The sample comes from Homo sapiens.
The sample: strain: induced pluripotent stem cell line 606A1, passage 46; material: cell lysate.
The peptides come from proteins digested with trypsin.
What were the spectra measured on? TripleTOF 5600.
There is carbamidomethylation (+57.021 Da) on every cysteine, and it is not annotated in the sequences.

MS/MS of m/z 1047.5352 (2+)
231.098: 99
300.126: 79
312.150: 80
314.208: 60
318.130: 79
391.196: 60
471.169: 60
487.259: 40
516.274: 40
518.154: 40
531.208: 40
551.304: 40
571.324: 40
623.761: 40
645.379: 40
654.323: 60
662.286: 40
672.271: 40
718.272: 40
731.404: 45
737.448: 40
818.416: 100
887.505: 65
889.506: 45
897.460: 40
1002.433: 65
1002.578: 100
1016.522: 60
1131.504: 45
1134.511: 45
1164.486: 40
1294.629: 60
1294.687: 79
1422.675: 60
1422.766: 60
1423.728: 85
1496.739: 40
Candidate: TESLIQQYEAISLLNSER 90%
Modifications: none; Formula: C90H148N24O33; Calculated mass: 2093.0641 Da; Bonds covered: 5 of 17; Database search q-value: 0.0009; Taxon: Homo sapiens; Order not fixed by the main ion series: T1-E2, L4-Q7, Y8-S12, L13-N15, S16-R18
Peak labels: 231.098: b2; 318.130: b3; 1294.687: y11; 391.196: y3; 731.404: y6